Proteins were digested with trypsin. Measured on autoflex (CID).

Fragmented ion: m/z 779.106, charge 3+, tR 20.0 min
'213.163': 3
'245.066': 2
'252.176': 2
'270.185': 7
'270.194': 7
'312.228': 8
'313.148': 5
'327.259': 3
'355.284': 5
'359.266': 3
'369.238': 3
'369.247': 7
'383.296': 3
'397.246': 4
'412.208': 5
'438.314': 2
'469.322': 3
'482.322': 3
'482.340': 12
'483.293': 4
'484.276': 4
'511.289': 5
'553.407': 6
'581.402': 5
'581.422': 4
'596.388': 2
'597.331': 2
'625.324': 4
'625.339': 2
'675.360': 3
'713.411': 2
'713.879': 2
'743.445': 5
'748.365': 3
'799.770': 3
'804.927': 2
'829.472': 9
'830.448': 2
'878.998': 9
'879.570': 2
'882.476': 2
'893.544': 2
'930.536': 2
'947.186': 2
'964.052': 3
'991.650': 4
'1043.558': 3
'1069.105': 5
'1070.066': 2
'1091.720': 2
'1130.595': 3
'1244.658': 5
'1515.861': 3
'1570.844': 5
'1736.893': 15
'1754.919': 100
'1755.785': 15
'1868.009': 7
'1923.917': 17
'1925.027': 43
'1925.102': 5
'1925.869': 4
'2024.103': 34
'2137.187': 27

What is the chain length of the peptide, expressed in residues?
Residue count: 22.

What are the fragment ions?
359.266	y3
829.472	y6
1043.558	y8
1130.595	y9
1244.658	y10
1570.844	y14
1754.919	y16
1868.009	y17
1925.027	y18
2024.103	y19
2137.187	y20
1069.105	y20^2
312.228	b3
581.402	b6
893.544	b10
1736.893	y16-H2O
553.407	a6
369.247	int(VLVG)
511.289	int(PSGAVV)

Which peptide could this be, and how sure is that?
VVLVGLPSGAVVNSDVFWHVLK
How sure: high, 99%

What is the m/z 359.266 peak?
m/z 359.266 corresponds to y3, i.e. the last 3 residues (VLK), charge 1+.

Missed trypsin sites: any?
None present.